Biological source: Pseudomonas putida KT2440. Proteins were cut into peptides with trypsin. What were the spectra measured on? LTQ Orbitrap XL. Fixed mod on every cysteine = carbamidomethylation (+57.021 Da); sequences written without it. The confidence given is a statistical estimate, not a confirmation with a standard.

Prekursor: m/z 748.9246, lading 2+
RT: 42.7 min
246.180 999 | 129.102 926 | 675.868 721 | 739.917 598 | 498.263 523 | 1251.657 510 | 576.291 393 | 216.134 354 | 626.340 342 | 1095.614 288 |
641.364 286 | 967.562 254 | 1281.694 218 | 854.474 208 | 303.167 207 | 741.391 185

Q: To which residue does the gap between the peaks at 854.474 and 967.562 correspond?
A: The match is leucine or isoleucine (L/I): gap 113.088, residue mass 113.084.

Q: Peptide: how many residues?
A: It contains 13 residues.

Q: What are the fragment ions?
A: 246.180 y2 +VK, 498.263 y4 +HD, 741.391 y6 +KD, 854.474 y7 +I, 967.562 y8 +L, 1095.614 y9 +Q, 1281.694 y11 +SV, 641.364 y11(2+), 216.134 b2 +SK, 303.167 b3 +S, 1251.657 b11, 626.340 b11(2+), 675.868 b12(2+) +V, 129.102 y1-18, 739.917 p-18(2+)

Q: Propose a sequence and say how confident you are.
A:
1. SKSVQLIKDHDVK (prob. 99%)

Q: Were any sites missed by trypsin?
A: The sequence shows 2: after K2 and K8.

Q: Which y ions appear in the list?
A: y2, y4, y6, y7, y8, y9 and y11.

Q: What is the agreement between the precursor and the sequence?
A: The theoretical value, m/z 748.9252, yields a relative error of -0.8 ppm.

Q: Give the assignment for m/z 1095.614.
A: It is y9 at m/z 1095.614: the last 9 residues (QLIKDHDVK), charge 1+.